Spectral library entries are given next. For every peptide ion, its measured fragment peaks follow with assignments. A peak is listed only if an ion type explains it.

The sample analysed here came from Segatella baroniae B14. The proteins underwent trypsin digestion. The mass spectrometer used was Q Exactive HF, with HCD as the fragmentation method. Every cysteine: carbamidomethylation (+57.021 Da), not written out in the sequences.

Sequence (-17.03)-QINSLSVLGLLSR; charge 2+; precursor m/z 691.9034
101.07/2(imm(Q)) 175.12/5(y1) 184.07/6(internal-NS-H2O) 197.13/8(a2) 202.08/3(internal-NS)
225.12/6(b2) 245.12/3(y2-NH3) 262.15/10(y2) 339.17/18(b3) 358.20/2(y3-NH3)
375.24/11(y3) 398.20/9(a4) 408.19/56(b4-H2O) 426.20/28(b4) 488.32/7(y4)
511.28/3(a5) 521.27/15(b5-H2O) 539.28/7(b5) 545.34/48(y5) 608.30/14(b6-H2O)
626.31/4(b6) 658.42/43(y6) 707.37/6(b7-H2O) 757.49/24(y7) 844.53/100(y8)
957.60/15(y9) 1044.65/6(y10)
Probability correct: 0.99

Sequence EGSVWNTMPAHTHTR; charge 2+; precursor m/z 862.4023
159.09/8(imm(W)) 175.12/4(y1) 256.09/10(b3-H2O) 274.10/10(b3) 276.17/5(y2)
301.13/5(internal-WN) 345.18/6(a4) 355.16/9(b4-H2O) 373.17/4(b4) 402.18/5(internal-WNT)
413.23/8(y3) 514.28/13(y4) 531.26/4(a5) 541.24/8(b5-H2O) 559.25/4(b5)
583.28/4(y10^2) 651.33/9(y5) 667.31/4(y11-H2O^2) 667.81/7(y11-NH3^2) 676.32/14(y11^2)
756.33/7(b7-H2O) 757.32/4(b7-NH3) 801.41/4(y7-H2O) 802.40/5(y7-NH3) 819.42/100(y7)
853.40/16(p-H2O^2) 950.46/29(y8) 1051.51/29(y9) 1147.54/4(y10-H2O) 1148.53/7(y10-NH3)
1165.55/39(y10) 1334.61/5(y11-NH3) 1351.63/26(y11)
Probability correct: 0.99

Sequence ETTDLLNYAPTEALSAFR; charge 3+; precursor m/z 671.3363
175.12/5(y1) 393.22/6(y3) 399.19/5(internal-APTE) 429.16/13(b4-H2O) 480.26/22(y4)
496.26/14(y9^2) 542.24/10(b5-H2O) 560.25/6(b5) 593.34/18(y5) 655.33/7(b6-H2O)
664.38/27(y6) 673.34/5(b6) 775.40/5(y7-H2O) 787.38/10(b7) 793.42/22(y7)
894.47/22(y8) 932.44/6(b8-H2O) 950.45/5(b8) 973.51/15(y9-H2O) 991.52/100(y9)
1062.56/8(y10)
Probability correct: 0.99

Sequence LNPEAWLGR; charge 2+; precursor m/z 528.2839
84.04/8(imm(E-H2O)) 86.10/100(imm(L/I)) 87.06/8(imm(N)) 102.06/9(imm(E)) 159.09/34(imm(W))
175.12/8(y1) 199.11/29(internal-PE-CO) 200.14/8(a2) 211.11/21(b2-NH3) 227.10/29(internal-PE)
228.13/25(b2) 232.14/9(y2) 298.14/16(internal-PEA) 345.22/15(y3) 405.72/6(y7-H2O^2)
414.72/68(y7^2) 484.22/3(internal-PEAW) 531.30/23(y4) 602.34/64(y5) 713.37/5(y6-H2O)
731.38/31(y6) 828.44/83(y7)
Probability correct: 0.99